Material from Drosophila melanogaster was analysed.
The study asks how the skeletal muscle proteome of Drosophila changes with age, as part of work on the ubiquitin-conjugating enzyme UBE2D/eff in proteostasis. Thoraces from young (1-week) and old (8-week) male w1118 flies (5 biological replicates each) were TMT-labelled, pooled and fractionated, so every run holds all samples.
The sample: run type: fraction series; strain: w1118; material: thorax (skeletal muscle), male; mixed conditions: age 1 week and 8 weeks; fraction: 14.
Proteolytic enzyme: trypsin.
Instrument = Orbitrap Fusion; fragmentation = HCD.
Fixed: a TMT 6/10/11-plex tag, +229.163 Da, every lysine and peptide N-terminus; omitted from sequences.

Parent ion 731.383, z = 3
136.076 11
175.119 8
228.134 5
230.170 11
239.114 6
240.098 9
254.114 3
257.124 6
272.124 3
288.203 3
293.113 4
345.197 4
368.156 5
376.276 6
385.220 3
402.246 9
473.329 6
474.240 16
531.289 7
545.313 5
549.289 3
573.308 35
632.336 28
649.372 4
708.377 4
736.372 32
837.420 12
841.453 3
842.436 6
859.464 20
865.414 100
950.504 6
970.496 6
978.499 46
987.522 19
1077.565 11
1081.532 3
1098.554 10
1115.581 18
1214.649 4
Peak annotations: 136.076 (imm(Y)) | 175.119 (y1) | 228.134 (internal VQ) | 230.170 (intact tag) | 257.124 (internal QQ) | 288.203 (y2) | 293.113 (internal YE) | 345.197 (b1) | 385.220 (y3-NH3) | 402.246 (y3) | 474.240 (b2) | 531.289 (y4) | 545.313 (a3) | 549.289 (y9-H2O++) | 573.308 (b3) | 632.336 (y5) | 708.377 (a4) | 736.372 (b4) | 837.420 (a5) | 841.453 (y7-H2O) | 842.436 (y7-NH3) | 859.464 (y7) | 865.414 (b5) | 950.504 (a6) | 970.496 (y8-NH3) | 978.499 (b6) | 987.522 (y8) | 1077.565 (b7) | 1098.554 (y9-NH3) | 1115.581 (y9) | 1214.649 (y10)
Call: DEVYELVQQQVTENLR
Probability correct: 99%
Modified residues: only the fixed ones
Elemental formula: C92[13C]4H155N24[15N]O33
Theoretical neutral mass: 2191.1324 Da
Share of listed intensity explained: 91%
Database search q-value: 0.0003
Neutral mass: 2191.127 Da
Order taken from the database: Q10-V11